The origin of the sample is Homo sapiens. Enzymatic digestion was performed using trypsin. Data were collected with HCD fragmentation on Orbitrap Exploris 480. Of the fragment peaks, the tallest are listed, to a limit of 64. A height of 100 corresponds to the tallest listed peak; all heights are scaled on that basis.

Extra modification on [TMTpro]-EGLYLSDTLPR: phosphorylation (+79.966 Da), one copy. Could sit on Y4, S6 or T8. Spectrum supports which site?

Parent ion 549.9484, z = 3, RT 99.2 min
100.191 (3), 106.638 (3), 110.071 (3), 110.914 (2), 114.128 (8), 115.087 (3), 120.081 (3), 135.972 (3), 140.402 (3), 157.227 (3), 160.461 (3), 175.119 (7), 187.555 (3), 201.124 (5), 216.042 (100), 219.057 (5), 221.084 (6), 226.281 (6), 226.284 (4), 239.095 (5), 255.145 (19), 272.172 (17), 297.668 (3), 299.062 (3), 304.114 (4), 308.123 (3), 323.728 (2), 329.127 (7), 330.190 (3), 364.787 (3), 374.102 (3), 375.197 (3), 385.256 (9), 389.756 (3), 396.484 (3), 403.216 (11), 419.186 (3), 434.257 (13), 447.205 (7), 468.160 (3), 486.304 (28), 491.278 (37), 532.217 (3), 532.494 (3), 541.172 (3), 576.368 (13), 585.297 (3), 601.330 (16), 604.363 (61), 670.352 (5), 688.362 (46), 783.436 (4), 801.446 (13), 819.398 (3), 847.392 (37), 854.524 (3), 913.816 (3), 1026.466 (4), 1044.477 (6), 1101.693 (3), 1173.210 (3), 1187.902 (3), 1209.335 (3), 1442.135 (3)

The fragment evidence, y6 at 688.362, y7 at 801.446 and b4 at 847.392, agrees with Y4 but not with S6. A fit to y4 at 486.304, y6 at 688.362 and b4 at 847.392 is obtained with Y4 and not with T8. The modification lies on Y4, hence [TMTpro]-EGLY[Phospho]LSDTLPR.

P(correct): 99%
Ion assignments: 216.04 (Imm-Y(ph)), 604.36 (b3), 688.36 (y6), 491.28 (b2), 847.39 (b4), 486.30 (y4), 255.15 (y2-NH3), 272.17 (y2), 601.33 (y5), 801.45 (y7), 434.26 (b1), 576.37 (a3), 385.26 (y3), 175.12 (y1), 1044.48 (y8), 201.12 (internal-LS), 670.35 (y6-H2O), 304.11 (internal-SDT), 783.44 (y7-H2O), 1026.47 (y8-H2O), 819.40 (a4)